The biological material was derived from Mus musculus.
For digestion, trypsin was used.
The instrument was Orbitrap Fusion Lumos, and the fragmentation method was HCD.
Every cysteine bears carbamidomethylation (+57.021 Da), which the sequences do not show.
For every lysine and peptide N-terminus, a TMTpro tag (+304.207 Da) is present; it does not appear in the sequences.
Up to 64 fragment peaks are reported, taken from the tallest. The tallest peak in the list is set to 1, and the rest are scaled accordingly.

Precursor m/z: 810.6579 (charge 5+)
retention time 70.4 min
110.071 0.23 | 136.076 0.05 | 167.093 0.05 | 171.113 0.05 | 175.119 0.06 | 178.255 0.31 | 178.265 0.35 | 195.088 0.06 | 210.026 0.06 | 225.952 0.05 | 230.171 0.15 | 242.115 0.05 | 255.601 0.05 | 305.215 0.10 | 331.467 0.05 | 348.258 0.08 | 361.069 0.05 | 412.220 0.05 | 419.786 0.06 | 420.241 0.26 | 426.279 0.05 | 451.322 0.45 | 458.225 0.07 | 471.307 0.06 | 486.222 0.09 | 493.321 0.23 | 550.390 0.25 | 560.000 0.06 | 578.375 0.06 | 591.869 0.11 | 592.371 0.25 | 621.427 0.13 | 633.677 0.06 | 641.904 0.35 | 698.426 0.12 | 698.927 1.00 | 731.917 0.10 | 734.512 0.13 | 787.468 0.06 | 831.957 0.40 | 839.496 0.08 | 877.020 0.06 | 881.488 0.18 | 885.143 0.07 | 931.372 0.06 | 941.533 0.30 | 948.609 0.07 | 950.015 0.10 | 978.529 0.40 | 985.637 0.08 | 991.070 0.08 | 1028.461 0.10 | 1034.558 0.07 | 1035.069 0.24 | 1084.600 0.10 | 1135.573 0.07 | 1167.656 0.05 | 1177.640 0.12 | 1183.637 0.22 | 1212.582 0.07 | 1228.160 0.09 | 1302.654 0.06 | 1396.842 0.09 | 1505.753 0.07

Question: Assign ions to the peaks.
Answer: 110.071 imm H; 167.093 int. GH-CO; 171.113 int. IG; 195.088 int. GH; 305.215 cleaved tag; 412.220 int. PTVN; 419.786 b2^2; 451.322 y1; 486.222 int. PTTGE; 493.321 b3^2; 550.390 y2; 592.371 b5^2; 621.427 y3; 633.677 y15^3; 641.904 b6^2; 698.927 b7^2; 731.917 y11^2; 734.512 y4; 831.957 y13^2; 839.496 b10-H2O^2; 877.020 b11^2; 881.488 y14^2; 885.143 y23^3; 941.533 b12^2; 948.609 y6; 950.015 y15^2; 978.529 y16^2; 985.637 b3; 991.070 b13^2; 1034.558 b24^3; 1035.069 y17^2; 1084.600 y18^2; 1177.640 y20^2; 1228.160 y21^2; 1396.842 b7

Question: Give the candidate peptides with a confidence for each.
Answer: KTFPTVNPTTGEVIGHVAEGDRADVDLAVK
Confidence: 99%
Other candidates: nothing close

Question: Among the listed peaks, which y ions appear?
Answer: y1, y2, y3, y4, y6, y11, y13, y14, y15, y16, y17, y18, y20, y21 and y23.

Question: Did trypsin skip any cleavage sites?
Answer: Yes, 2; the enzyme did not cut after K1 and R22.